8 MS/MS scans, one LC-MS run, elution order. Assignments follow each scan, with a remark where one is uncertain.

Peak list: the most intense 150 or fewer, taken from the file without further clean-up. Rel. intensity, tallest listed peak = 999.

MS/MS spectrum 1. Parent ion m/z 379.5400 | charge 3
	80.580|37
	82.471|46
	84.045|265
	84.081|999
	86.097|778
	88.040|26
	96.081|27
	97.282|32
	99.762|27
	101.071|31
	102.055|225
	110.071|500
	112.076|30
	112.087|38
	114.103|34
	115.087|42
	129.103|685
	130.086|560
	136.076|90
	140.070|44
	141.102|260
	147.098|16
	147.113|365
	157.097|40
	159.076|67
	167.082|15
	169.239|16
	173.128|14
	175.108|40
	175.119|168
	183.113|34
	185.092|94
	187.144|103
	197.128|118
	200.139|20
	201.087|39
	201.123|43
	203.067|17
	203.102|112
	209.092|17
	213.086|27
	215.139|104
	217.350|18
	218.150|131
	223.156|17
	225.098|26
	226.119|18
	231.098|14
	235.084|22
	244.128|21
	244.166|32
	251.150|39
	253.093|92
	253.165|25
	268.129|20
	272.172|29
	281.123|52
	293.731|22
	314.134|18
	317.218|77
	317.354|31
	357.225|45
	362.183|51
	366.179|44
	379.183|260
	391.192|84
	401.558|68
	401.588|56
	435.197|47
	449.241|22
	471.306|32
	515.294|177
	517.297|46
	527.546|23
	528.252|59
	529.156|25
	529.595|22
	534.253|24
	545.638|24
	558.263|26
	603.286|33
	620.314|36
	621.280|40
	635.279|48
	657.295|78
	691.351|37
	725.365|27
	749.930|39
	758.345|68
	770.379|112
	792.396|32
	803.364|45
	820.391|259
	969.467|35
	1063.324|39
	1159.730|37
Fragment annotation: 147.113 -> y1 | 218.150 -> y2 | 317.218 -> y3 | 517.297 -> y5 | 620.314 -> b4 | 691.351 -> b5 | 820.391 -> b6 | 129.103 -> y1-H2O | 130.086 -> y1-NH3 | 200.139 -> y2-H2O | 201.123 -> y2-NH3 | 603.286 -> b4-NH3 | 803.364 -> b6-NH3 | 792.396 -> a6 | 84.045 -> Imm-E-H2O | 84.081 -> Imm-K-NH3 | 88.040 -> Imm-D | 102.055 -> Imm-E | 112.087 -> Imm-R-NH3 | 136.076 -> Imm-Y
Rank 1: K(cam)RYDAEVAK
Chance of being right: 45%
Close rivals: (cam)-KRYDAEVAK [20%]; KRYD(cam)AEVAK [10%]

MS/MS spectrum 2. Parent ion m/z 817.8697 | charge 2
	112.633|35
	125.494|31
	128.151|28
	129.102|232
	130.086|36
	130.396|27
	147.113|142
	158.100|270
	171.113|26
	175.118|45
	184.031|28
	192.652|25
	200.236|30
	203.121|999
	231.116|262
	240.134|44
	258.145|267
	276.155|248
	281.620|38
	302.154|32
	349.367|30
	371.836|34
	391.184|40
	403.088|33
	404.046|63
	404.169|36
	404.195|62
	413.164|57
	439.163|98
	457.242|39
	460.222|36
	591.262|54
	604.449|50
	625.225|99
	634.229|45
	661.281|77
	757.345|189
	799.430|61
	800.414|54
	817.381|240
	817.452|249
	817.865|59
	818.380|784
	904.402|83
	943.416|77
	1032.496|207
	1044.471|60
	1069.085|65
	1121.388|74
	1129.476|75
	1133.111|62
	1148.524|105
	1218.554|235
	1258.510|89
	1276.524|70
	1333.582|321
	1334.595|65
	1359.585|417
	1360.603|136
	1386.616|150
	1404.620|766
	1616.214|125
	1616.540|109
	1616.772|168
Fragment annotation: 147.113 -> y1 | 276.155 -> y2 | 391.184 -> y3 | 591.262 -> y5 | 1218.554 -> y10 | 1333.582 -> y11 | 1404.620 -> y12 | 231.116 -> b2 | 302.154 -> b3 | 625.225 -> b6 | 1044.471 -> b9 | 1359.585 -> b12 | 129.102 -> y1-H2O | 130.086 -> y1-NH3 | 258.145 -> y2-H2O | 1386.616 -> y12-H2O | 203.121 -> a2 | 817.865 -> precursor^2 | 171.113 -> internal VA | 1334.595 -> y11+i
Rank 1: MVADADKYKAEDEK, carrying a sodium ion in place of a proton (+21.982 Da) at an undetermined site
Chance of being right: 90%
Close rivals: none

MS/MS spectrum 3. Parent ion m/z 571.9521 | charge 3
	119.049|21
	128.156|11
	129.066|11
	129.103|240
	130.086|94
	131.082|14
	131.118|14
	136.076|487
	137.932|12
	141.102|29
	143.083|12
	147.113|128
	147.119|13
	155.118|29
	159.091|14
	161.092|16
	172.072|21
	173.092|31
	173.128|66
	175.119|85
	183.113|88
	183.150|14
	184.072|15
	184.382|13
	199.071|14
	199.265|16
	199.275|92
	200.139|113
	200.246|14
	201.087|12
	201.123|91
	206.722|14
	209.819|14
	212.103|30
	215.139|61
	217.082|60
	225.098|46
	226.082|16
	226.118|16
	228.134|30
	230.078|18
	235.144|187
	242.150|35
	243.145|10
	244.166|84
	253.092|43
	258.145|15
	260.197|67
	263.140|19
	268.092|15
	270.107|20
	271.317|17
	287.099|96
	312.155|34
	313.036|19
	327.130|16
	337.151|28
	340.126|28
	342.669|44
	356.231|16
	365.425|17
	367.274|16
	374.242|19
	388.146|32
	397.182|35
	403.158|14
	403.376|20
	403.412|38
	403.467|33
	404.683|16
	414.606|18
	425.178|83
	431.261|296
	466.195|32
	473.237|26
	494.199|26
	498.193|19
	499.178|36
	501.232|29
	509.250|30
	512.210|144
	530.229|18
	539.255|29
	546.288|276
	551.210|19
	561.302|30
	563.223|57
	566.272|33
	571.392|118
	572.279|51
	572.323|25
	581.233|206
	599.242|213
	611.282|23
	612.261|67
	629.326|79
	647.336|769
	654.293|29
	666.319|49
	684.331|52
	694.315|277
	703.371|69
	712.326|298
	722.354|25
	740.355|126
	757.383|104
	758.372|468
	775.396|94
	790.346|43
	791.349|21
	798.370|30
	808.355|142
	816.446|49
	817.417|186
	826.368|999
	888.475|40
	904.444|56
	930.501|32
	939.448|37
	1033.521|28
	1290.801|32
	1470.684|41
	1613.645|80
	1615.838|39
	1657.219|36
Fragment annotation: 147.113 -> y1 | 260.197 -> y2 | 374.242 -> y3 | 431.261 -> y4 | 546.288 -> y5 | 647.336 -> y6 | 775.396 -> y7 | 888.475 -> y8 | 173.092 -> b2 | 425.178 -> b4 | 512.210 -> b5 | 599.242 -> b6 | 712.326 -> b7 | 826.368 -> b8 | 939.448 -> b9 | 129.103 -> y1-H2O | 130.086 -> y1-NH3 | 356.231 -> y3-H2O | 629.326 -> y6-H2O | 757.383 -> y7-H2O | 758.372 -> y7-NH3 | 270.107 -> b3-H2O | 494.199 -> b5-H2O | 581.233 -> b6-H2O | 694.315 -> b7-H2O | 808.355 -> b8-H2O | 404.683 -> b8-H2O^2 | 397.182 -> a4 | 684.331 -> a7 | 798.370 -> a8 | 566.272 -> precursor-NH3^3 | 172.072 -> internal GN | 173.128 -> internal SI-CO | 183.113 -> internal SI-H2O | 199.071 -> internal TD-H2O | 200.139 -> internal IN-CO | 201.123 -> internal SI | 217.082 -> internal TD | 225.098 -> internal HS | 228.134 -> internal IN | 242.150 -> internal IQ | 253.092 -> internal DH | 287.099 -> internal N(deam)GN | 340.126 -> internal DHS | 388.146 -> internal TN(deam)GN
Rank 1: ATDHSSINIQTN(deam)GNLK
Chance of being right: 99%
Close rivals: none
Mods: deamidation on N12
Cleavages seen: 13 of 15

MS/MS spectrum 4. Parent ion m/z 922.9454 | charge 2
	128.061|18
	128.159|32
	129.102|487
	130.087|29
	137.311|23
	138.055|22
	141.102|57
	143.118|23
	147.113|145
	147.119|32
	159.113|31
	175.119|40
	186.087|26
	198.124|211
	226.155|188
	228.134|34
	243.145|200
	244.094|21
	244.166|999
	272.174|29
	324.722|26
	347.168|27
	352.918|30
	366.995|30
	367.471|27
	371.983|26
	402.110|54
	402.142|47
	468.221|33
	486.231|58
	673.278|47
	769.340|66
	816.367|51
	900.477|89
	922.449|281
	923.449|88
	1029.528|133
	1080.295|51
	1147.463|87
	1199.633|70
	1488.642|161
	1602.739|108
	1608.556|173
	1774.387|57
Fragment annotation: 147.113 -> y1 | 244.166 -> y2 | 900.477 -> y9 | 1029.528 -> y10 | 1199.633 -> y12 | 1602.739 -> y15 | 243.145 -> b2 | 486.231 -> b4 | 816.367 -> b7 | 1147.463 -> b10 | 1488.642 -> b14 | 129.102 -> y1-H2O | 130.087 -> y1-NH3 | 226.155 -> y2-H2O | 468.221 -> b4-H2O | 186.087 -> internal NA | 244.094 -> internal NE
Rank 1: (cam)-GKNEC(cam)GIESDVNAGIPK
Chance of being right: 70%
Close rivals: none

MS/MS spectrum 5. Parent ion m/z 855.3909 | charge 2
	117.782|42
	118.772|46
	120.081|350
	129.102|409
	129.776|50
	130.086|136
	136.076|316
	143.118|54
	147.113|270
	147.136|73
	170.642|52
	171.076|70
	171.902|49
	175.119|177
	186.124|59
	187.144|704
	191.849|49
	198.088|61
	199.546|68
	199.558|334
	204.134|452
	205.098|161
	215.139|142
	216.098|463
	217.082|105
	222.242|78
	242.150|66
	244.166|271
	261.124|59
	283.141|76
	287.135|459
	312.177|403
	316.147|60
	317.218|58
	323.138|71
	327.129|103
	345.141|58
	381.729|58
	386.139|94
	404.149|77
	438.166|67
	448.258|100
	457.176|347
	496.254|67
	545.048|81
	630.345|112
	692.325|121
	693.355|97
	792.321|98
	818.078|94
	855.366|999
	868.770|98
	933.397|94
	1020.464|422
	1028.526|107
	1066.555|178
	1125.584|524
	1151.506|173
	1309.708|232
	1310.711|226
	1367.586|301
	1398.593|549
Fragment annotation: 147.113 -> y1 | 204.134 -> y2 | 317.218 -> y3 | 448.258 -> y4 | 692.325 -> y6 | 1020.464 -> y9 | 1151.506 -> y10 | 1367.586 -> y12 | 215.139 -> b2 | 129.102 -> y1-H2O | 130.086 -> y1-NH3 | 186.124 -> y2-H2O | 187.144 -> a2 | 327.129 -> internal QSE-H2O | 345.141 -> internal QSE
Rank 1: TLQSEMAQ(deam)QDEMIGK
Chance of being right: 50%
Close rivals: TLQSEMAQQ(deam)DEMIGK [45%]

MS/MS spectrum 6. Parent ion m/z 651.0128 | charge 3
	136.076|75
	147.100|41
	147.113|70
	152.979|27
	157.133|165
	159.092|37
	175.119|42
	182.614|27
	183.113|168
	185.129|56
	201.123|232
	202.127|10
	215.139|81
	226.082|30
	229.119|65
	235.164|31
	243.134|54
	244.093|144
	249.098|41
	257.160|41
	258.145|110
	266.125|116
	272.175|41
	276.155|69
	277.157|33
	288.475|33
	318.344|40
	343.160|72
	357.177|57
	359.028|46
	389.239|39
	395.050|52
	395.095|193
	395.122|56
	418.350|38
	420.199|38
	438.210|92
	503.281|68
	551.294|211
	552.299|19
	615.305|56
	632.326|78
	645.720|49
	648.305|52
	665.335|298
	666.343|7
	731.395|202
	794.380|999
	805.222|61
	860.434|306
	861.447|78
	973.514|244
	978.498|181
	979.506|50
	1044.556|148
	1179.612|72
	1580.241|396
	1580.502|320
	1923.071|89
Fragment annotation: 147.113 -> y1 | 276.155 -> y2 | 389.239 -> y3 | 503.281 -> y4 | 632.326 -> y5 | 731.395 -> y6 | 860.434 -> y7 | 973.514 -> y8 | 1044.556 -> y9 | 266.125 -> b2 | 438.210 -> b4 | 551.294 -> b5 | 665.335 -> b6 | 794.380 -> b7 | 978.498 -> b9 | 258.145 -> y2-H2O | 615.305 -> y5-NH3 | 249.098 -> b2-NH3 | 420.199 -> b4-H2O | 648.305 -> b6-NH3 | 157.133 -> internal AL-CO | 185.129 -> internal AL | 201.123 -> internal EV-CO | 215.139 -> internal EL-CO | 226.082 -> internal NE-H2O | 229.119 -> internal EV | 243.134 -> internal EL | 244.093 -> internal NE | 343.160 -> internal VEN | 357.177 -> internal LNE | 202.127 -> internal EV-CO+i | 552.299 -> b5+i | 666.343 -> b6+i | 979.506 -> b9+i
Rank 1: HQTALNELALEVENLQ(deam)K
Chance of being right: 90%
Close rivals: HQTALNELALEVEN(deam)LQK [5%]
Mods: deamidation on Q16
Cleavages seen: 14 of 16

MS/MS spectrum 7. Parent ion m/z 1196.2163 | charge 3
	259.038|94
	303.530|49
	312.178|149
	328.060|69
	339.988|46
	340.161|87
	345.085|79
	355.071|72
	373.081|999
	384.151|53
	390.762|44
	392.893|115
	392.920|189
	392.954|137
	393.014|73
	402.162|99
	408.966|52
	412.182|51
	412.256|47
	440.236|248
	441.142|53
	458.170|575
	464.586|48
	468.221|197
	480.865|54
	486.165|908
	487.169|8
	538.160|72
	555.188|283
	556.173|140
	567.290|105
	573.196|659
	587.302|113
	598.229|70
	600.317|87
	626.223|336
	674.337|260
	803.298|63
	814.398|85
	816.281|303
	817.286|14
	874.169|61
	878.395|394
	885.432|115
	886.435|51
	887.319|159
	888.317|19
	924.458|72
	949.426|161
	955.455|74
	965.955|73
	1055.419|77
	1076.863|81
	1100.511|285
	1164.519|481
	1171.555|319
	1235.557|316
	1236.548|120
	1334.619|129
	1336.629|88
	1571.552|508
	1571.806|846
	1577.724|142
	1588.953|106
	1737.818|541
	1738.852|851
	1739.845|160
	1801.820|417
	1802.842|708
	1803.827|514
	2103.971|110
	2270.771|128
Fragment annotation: 312.178 -> y2 | 440.236 -> y4 | 587.302 -> y5 | 674.337 -> y6 | 878.395 -> y8 | 949.426 -> y9 | 1164.519 -> y11 | 1235.557 -> y12 | 1334.619 -> y13 | 259.038 -> b2 | 373.081 -> b3 | 486.165 -> b4 | 573.196 -> b5 | 816.281 -> b8 | 887.319 -> b9 | 814.398 -> y8-CH4SO | 885.432 -> y9-CH4SO | 1171.555 -> y12-CH4SO | 355.071 -> b3-H2O | 555.188 -> b5-H2O | 556.173 -> b5-NH3 | 626.223 -> b6-H2O | 345.085 -> a3 | 458.170 -> a4 | 340.161 -> internal PQN | 412.256 -> internal IGLQ | 468.221 -> internal PQNQ | 567.290 -> internal PQNQV | 487.169 -> b4+i | 817.286 -> b8+i | 886.435 -> y9-CH4SO+i | 888.317 -> b9+i
Rank 1: C(pyrocam)DNLSADGASVIGLQMGLPQNQVASQAGM(ox)SFGAHR
Chance of being right: 40%
Close rivals: none

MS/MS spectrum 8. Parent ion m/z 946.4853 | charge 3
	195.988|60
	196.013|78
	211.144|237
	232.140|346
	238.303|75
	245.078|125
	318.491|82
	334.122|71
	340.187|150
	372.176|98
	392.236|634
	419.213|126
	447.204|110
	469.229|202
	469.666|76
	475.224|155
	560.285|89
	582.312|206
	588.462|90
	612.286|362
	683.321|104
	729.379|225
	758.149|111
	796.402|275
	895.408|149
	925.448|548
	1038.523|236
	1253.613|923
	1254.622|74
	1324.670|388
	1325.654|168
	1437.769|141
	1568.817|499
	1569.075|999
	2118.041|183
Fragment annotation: 232.140 -> y2 | 475.224 -> y4 | 612.286 -> y5 | 683.321 -> y6 | 796.402 -> y7 | 925.448 -> y8 | 1038.523 -> y9 | 1253.613 -> y11 | 1324.670 -> y12 | 211.144 -> b2 | 340.187 -> b3 | 469.229 -> b4 | 582.312 -> b5 | 729.379 -> b6 | 245.078 -> internal DE | 372.176 -> internal IEE | 1254.622 -> y11+i
Rank 1: PIEELFVQSIDELASQIELAHQN(deam)GR
Chance of being right: 98%
Close rivals: none
Mods: deamidation on N23
Cleavages seen: 14 of 24

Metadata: Species: Schistosoma mansoni. Experimental condition: material: esophageal fragment; time: adult, 45 days after mouse infection. enzyme=trypsin.